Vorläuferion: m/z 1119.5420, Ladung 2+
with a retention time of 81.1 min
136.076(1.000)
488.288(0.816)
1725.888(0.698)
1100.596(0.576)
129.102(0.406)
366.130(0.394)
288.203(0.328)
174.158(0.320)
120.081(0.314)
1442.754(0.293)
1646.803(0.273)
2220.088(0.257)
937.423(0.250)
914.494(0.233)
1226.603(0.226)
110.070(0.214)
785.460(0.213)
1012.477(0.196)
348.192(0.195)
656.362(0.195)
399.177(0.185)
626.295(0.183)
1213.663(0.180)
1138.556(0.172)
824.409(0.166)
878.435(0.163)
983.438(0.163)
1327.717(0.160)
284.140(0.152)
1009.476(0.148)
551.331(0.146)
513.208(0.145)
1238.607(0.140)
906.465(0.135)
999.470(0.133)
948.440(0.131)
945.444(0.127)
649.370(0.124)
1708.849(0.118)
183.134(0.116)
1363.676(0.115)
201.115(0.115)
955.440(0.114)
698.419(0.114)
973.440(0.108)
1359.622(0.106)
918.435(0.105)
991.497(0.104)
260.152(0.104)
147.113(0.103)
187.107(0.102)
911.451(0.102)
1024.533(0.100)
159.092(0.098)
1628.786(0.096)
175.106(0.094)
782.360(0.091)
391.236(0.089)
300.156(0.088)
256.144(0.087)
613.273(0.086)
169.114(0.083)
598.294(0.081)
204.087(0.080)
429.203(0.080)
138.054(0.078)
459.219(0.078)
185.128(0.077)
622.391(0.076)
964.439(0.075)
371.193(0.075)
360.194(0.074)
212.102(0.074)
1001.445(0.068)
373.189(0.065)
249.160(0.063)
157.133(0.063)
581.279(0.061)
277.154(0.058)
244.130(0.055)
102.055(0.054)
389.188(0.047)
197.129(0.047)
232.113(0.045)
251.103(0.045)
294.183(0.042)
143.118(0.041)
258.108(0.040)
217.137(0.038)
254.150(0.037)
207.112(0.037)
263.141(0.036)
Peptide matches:
- SDYFPWDNLSVESPLPPFK, 99%
PTMs: none | Chemical formula: C107H148N22O31 | Matched intensity: 44% | Backbone bonds with an ion: 13 of 18 | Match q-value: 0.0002
Marked peaks: 102.055 (immonium E) | 120.081 (immonium F) | 129.102 (y1-H2O) | 136.076 (immonium Y) | 147.113 (y1) | 159.092 (immonium W) | 277.154 (y2-NH3) | 294.183 (y2) | 366.130 (b3) | 391.236 (y3) | 488.288 (y4) | 513.208 (b4) | 626.295 (int. PWDNL) | 698.419 (y6) | 785.460 (y7) | 914.494 (y8) | 1100.596 (y10) | 1213.663 (y11) | 1327.717 (y12) | 1442.754 (y13) | 1708.849 (y15-NH3) | 1725.888 (y15)

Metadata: Digest: trypsin.